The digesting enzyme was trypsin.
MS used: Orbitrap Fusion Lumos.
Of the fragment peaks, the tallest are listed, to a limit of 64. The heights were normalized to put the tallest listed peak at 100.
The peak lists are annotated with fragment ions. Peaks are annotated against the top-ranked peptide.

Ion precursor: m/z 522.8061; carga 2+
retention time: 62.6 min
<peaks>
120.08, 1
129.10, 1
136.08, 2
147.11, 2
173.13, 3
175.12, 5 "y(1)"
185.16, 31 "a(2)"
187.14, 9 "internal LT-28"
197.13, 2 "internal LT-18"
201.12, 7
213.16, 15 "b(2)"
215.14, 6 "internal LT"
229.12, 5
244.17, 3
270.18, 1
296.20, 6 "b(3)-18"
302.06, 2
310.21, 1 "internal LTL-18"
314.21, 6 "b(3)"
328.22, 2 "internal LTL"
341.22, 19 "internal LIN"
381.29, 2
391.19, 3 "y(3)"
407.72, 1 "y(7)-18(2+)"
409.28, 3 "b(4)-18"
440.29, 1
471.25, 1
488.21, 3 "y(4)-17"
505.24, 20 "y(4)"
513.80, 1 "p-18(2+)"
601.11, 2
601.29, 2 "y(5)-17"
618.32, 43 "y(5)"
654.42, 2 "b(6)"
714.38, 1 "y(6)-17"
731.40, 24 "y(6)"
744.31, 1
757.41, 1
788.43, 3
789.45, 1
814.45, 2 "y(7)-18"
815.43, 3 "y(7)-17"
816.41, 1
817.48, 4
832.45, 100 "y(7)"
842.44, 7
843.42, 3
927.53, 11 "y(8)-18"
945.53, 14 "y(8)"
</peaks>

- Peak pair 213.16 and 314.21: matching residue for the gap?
  The separation is 101.05, consistent with threonine (T) at residue mass 101.05.

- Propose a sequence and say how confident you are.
  VLTLINSER
Reliability: very strong, 99%

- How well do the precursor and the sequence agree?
  Referenced to the computed m/z of 522.8060, the error is +0.1 ppm.

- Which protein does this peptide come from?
  Dynein heavy chain hydrolytic ATP-binding dynein motor region domain-containing protein (g.8338, A0A1B6GW45, Cuerna arida), residues 285 to 293.

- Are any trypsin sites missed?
  None were missed.